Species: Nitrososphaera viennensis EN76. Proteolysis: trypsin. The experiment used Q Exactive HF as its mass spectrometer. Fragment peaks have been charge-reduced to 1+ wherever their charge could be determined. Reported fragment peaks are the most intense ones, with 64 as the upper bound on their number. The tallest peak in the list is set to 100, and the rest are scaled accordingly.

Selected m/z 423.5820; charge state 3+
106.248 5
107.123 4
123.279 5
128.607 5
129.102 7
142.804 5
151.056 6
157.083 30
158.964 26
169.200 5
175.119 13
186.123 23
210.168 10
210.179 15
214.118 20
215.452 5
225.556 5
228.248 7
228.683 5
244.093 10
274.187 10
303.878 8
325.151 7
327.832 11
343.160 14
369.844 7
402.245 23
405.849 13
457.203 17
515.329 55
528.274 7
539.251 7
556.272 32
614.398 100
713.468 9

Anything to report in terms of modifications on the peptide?
None.

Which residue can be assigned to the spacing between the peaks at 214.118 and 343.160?
Observed 129.042, residue mass 129.043, matched to glutamate (E).

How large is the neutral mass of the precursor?
1267.724 Da, i.e. (m/z − 1.00728) × 3.

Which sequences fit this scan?
* NVENVVVLQVR	confident

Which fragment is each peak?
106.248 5 none
107.123 4 none
123.279 5 none
128.607 5 none
129.102 7 none
142.804 5 none
151.056 6 none
157.083 30 none
158.964 26 none
169.200 5 none
175.119 13 y(1)
186.123 23 a(2)
210.168 10 none
210.179 15 none
214.118 20 b(2)
215.452 5 none
225.556 5 none
228.248 7 none
228.683 5 none
244.093 10 internal EN
274.187 10 y(2)
303.878 8 none
325.151 7 b(3)-H2O
327.832 11 none
343.160 14 b(3)
369.844 7 none
402.245 23 y(3)
405.849 13 none
457.203 17 b(4)
515.329 55 y(4)
528.274 7 a(5)
539.251 7 b(5)-NH3
556.272 32 b(5)
614.398 100 y(5)
713.468 9 y(6)

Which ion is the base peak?
At m/z 614.398: y(5), corresponding to the last 5 residues (VLQVR), charge 1+.

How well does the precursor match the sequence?
The m/z should be 423.5822 in theory, so the error is -0.5 ppm.

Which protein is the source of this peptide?
Uncharacterized protein (NVIE_003100, A0A060HCP5), residues 109 to 119.